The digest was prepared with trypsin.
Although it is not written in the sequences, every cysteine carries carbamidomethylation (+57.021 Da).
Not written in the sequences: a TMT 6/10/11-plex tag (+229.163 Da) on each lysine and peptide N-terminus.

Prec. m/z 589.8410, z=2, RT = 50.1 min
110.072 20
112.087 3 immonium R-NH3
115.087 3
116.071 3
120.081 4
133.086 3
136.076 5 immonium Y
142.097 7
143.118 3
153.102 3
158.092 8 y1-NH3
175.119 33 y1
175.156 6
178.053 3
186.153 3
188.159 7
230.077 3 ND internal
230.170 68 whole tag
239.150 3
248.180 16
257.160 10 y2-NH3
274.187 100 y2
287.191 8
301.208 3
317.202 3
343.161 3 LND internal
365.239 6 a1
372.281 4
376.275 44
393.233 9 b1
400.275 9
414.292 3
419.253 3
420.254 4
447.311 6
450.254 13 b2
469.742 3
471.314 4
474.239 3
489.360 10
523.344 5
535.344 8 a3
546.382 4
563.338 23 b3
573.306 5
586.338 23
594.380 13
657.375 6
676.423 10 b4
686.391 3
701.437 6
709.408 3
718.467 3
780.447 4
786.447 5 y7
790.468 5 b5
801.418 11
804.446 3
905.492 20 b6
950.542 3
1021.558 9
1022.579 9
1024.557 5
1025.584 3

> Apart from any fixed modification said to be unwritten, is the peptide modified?
None.

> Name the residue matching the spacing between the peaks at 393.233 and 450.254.
The gap equals 57.021 and corresponds to glycine (G), which has a residue mass of 57.021.

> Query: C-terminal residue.
It is arginine (R).

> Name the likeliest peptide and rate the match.
  YGLLNDVR | almost certain, 99%

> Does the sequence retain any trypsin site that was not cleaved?
No.

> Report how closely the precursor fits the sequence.
Calc. m/z 589.8402, error +1.4 ppm.

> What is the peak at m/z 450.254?
The m/z 450.254 peak is b2, meaning the first 2 residues (YG), charge 1+.